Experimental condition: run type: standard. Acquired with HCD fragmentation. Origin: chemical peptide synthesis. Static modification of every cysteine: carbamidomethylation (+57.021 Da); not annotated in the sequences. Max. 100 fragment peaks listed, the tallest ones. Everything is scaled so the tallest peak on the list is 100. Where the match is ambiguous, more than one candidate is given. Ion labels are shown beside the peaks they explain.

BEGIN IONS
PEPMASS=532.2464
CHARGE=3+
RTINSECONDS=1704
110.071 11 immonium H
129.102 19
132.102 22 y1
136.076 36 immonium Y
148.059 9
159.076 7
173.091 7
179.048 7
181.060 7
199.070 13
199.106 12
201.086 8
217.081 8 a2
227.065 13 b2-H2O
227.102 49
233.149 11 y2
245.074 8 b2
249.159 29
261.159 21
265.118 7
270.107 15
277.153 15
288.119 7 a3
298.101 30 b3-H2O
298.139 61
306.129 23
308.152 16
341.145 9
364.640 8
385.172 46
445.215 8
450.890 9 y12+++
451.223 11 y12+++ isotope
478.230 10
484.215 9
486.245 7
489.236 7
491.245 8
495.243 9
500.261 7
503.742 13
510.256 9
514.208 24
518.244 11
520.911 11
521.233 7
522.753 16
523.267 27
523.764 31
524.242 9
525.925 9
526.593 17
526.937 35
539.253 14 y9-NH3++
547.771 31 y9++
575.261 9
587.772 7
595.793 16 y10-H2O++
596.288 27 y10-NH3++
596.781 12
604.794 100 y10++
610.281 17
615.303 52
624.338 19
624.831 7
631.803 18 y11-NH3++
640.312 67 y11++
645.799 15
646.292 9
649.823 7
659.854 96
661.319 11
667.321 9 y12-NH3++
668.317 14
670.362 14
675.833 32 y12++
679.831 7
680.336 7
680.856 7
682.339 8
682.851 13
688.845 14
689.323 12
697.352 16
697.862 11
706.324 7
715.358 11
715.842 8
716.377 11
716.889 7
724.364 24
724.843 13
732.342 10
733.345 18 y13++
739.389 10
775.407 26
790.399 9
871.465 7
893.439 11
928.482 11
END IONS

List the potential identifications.
EDAANNYARGHYTI (99%)